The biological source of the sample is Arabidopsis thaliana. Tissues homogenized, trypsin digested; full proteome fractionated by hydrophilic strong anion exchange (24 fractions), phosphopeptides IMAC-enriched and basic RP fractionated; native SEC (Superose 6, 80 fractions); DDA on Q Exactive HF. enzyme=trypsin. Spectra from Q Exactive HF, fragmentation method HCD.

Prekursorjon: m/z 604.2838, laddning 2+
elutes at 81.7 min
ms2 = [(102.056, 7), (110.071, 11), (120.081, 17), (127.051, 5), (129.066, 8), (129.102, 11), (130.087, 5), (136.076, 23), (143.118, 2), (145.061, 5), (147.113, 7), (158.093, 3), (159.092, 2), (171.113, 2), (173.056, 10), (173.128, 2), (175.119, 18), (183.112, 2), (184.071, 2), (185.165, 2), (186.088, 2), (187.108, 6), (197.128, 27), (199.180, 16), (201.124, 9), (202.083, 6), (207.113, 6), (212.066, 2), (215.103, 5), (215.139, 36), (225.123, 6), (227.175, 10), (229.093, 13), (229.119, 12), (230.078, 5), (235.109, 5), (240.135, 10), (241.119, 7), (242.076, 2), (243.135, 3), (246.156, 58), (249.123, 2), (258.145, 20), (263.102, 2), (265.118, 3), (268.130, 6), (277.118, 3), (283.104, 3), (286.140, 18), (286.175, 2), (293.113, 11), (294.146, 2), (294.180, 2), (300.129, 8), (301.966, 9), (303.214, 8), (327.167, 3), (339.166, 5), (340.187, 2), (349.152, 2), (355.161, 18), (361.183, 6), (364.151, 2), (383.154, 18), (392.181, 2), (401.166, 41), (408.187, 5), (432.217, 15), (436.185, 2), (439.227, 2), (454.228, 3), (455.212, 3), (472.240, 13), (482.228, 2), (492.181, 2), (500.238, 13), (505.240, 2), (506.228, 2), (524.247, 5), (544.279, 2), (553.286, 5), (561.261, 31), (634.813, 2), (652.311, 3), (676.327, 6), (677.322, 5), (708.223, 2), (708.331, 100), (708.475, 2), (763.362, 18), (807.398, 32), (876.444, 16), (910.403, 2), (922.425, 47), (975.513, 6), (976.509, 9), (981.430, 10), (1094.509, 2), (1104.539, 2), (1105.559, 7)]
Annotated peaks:
Imm-E: 102.056
Imm-F: 120.081
int GL-CO: 143.118
a2: 145.061
y1-NH3: 158.093
int GL: 171.113
b2: 173.056
y1: 175.119
int DV-CO: 187.108
int LD-CO: 201.124
int DV: 215.103
int LD: 229.119
y2: 246.156
int FE-CO: 249.123
a3: 258.145
b3-H2O: 268.130
int FE: 277.118
b3: 286.140
y3: 361.183
b4-H2O: 383.154
b4: 401.166
y4: 432.217
a5: 472.240
b5-H2O: 482.228
b5: 500.238
y5: 561.261
y6: 708.331
y7: 807.398
y8: 922.425
Call: N(+0.98)GLDVFEADAR
Match confidence: confident, 99%
Lower-ranked matches: none in contention
Calculated mass: 1206.5517 Da | Error: +1.1 ppm | Matched intensity: 54% | Bonds covered: 9 of 10 | Neutral mass: 1206.553 Da